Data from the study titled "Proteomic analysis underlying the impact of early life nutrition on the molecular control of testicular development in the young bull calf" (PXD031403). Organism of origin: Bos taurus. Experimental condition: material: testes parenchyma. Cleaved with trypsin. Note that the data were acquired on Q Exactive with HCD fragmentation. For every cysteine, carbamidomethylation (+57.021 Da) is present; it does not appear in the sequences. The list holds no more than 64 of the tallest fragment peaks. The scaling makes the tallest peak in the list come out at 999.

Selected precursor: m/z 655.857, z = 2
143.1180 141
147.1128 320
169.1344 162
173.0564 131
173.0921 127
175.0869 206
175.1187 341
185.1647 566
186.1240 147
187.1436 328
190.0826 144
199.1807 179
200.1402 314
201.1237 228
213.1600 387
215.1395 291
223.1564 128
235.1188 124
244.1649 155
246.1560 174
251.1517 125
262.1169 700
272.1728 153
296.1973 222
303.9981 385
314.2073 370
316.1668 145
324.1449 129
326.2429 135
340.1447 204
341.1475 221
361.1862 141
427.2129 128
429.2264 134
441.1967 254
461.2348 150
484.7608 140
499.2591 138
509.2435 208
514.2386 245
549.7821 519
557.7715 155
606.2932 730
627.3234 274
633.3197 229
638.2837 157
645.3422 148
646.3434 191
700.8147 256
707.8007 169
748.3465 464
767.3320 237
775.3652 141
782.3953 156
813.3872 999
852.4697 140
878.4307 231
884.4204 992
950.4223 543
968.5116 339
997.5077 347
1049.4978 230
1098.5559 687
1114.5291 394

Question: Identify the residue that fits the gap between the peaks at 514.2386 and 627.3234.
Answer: They sit 113.0848 apart, and that matches leucine or isoleucine (L/I) (residue mass 113.0841).

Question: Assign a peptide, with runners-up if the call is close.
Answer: LVTLAGELSHDR, 99%

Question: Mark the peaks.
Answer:
y1 175.1187
y4 514.2386
y5 627.3234
y7 813.3872
y8 884.4204
y9 997.5077
y9 2+ 499.2591
y10 1098.5559
y10 2+ 549.7821
b2 213.1600
b3 314.2073
b3-H2O 296.1973
a2 185.1647